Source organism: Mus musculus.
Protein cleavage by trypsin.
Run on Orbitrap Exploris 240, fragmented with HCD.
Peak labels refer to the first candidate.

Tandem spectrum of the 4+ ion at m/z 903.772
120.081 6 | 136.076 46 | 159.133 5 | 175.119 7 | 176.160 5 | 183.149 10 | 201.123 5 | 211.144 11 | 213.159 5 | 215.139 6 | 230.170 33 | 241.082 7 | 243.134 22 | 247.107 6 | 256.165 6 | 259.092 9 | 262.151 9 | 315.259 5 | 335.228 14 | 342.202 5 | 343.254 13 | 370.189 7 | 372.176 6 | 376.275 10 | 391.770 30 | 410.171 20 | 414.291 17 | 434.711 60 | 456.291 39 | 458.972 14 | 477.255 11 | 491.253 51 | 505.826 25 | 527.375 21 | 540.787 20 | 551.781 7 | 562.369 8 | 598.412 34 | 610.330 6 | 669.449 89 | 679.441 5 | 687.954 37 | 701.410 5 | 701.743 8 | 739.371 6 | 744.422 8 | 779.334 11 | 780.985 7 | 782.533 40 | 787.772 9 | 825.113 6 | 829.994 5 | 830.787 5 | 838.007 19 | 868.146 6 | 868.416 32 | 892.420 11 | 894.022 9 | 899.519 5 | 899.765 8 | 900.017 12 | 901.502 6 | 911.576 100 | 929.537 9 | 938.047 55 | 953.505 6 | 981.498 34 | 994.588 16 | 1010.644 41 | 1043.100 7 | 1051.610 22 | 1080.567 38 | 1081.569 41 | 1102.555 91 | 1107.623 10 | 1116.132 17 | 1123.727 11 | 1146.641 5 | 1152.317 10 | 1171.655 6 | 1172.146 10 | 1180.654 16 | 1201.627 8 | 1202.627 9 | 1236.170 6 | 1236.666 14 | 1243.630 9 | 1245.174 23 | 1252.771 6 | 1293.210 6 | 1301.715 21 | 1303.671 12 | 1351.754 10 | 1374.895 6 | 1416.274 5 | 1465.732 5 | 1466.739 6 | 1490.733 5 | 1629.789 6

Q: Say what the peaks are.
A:
y1 +K(+229.16) 376.275
y8 1374.895
y8++ 687.954
y8+++ 458.972
y10++ +AD 780.985
y11++ +N 838.007
y13++ +AE 938.047
y14++ +L 994.588
y15++ +N 1051.610
y15+++ 701.410
y16++ +E 1116.132
y16+++ 744.422
y17++ +E 1180.654
y18++ +E 1245.174
y19++ +L 1301.715
y19+++ 868.146
b1 +(+229.16)-I 343.254
b2 +A 414.291
b3 +I 527.375
b4 +A 598.412
b5 +A 669.449
b6 +L 782.533
b7 +E 911.576
b8 +V 1010.644
b9 +L 1123.727
b10 +E 1252.771
y8-NH3++ 679.441
y12-NH3++ 894.022
y13-NH3++ 929.537
y15-NH3++ 1043.100
y16-NH3++ 1107.623
y17-H2O++ 1171.655
y17-NH3++ 1172.146
y18-H2O++ 1236.170
y18-NH3++ 1236.666
y19-NH3++ 1293.210
a1 315.259
p-NH3++++ 899.519
internal VL 213.159
internal LE-CO 215.139
internal EE-H2O 241.082
internal LE 243.134
internal AIA 256.165
internal EE 259.092
internal LEV 342.202
internal LEE 372.176
whole tag 230.170
y15+++ 13C 701.743
p-NH3++++ 13C 899.765
p-NH3++++ 13C2 900.017

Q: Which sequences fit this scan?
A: (+229.16)-IAIAALEVLEEENLAENADK(+229.16)MGAILRK(+229.16) (almost certain)
Looks chimeric with: (+229.16)-HGWEELVYYTVPLIQEMESR, 3+, precursor 903.46. Ions: y1 175.119, y2 262.151, b3 610.330, b4 739.371, y6 779.334, b5 868.416, y7 892.420, b6 981.498, b7 1080.567, y9 1102.555, y10 1201.627, b8 1243.630, y12 1465.732